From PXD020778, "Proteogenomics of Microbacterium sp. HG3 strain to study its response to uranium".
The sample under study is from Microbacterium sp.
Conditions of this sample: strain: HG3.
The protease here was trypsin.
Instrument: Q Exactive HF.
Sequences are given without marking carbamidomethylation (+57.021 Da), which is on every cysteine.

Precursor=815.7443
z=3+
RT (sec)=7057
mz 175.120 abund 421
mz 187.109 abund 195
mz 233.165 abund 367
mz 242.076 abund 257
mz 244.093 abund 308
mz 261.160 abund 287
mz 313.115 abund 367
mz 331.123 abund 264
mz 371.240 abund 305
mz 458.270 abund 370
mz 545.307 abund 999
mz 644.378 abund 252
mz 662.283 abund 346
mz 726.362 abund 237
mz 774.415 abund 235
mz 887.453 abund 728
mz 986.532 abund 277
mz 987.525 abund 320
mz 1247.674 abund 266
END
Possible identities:
#1 DGSAVTDGPQALSFLVDQVSSPVR (prob. 90%)
Modifications: none
Chemical formula: C105H169N29O38
Theoretical neutral mass: 2444.2183 Da
Precursor mass error: -3.0 ppm
Intensity explained: 79%
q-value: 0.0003
Fragment ions: 175.120 y1, 187.109 internal VS, 233.165 internal FL-CO, 242.076 b3-H2O, 244.093 internal DQ, 261.160 internal FL, 313.115 b4-H2O, 331.123 b4, 371.240 y3, 458.270 y4, 545.307 y5, 644.378 y6, 887.453 y8, 986.532 y9